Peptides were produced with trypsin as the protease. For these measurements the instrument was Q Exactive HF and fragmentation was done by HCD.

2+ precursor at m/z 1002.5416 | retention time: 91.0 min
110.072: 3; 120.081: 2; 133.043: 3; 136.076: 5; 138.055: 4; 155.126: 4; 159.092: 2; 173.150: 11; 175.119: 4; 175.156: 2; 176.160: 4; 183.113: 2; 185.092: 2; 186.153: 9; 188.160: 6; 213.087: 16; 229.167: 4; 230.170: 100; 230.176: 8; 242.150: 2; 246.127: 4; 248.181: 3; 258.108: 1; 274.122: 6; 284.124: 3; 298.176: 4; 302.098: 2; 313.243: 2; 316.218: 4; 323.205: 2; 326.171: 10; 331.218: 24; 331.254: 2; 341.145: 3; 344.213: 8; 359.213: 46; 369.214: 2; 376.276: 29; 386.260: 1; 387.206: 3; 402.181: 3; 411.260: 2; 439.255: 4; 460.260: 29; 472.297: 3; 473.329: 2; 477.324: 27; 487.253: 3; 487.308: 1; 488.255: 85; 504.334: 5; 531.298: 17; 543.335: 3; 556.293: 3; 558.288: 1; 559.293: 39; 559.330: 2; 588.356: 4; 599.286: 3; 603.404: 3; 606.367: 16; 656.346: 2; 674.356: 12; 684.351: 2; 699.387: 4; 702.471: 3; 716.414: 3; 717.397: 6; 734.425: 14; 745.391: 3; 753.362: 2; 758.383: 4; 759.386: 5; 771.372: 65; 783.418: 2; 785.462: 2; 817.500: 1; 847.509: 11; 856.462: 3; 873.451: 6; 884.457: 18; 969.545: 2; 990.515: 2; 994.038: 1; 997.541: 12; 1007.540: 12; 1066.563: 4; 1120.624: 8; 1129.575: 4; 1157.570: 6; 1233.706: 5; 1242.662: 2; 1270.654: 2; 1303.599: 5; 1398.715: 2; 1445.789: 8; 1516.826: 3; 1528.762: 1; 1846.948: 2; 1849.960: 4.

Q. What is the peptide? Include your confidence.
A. [TMT6plex]-EEAPDILC[Carbamidomethyl]LQETK[TMT6plex] - high, 99%

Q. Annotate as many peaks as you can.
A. 133.04 -> immonium C(cam), 185.09 -> int(PD-CO), 213.09 -> int(PD), 230.17 -> intact tag, 242.15 -> int(LQ), 246.13 -> int(LC[Carbamidomethyl]-CO), 258.11 -> int(QE), 274.12 -> int(LC[Carbamidomethyl]), 284.12 -> int(APD), 326.17 -> int(PDI), 331.22 -> a1, 359.21 -> b1, 376.28 -> y1, 387.21 -> int(ILC[Carbamidomethyl]), 402.18 -> int(C[Carbamidomethyl]LQ), 439.26 -> int(PDIL), 460.26 -> a2, 477.32 -> y2, 488.26 -> b2, 531.30 -> a3, 559.29 -> b3, 588.36 -> y3-H2O, 599.29 -> int(PDILC[Carbamidomethyl]), 606.37 -> y3, 656.35 -> b4, 716.41 -> y4-H2O, 717.40 -> y4-NH3, 734.43 -> y4, 753.36 -> b5-H2O, 771.37 -> b5, 847.51 -> y5, 856.46 -> a6, 884.46 -> b6, 969.55 -> a7, 990.52 -> y6-NH3, 997.54 -> b7, 1007.54 -> y6, 1120.62 -> y7, 1129.58 -> a8, 1157.57 -> b8, 1233.71 -> y8, 1242.66 -> a9, 1270.65 -> b9, 1398.72 -> b10, 1445.79 -> y10, 1516.83 -> y11

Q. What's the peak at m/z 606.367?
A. m/z 606.367 is identified as y3, representing the last 3 residues (ETK), charge 1+.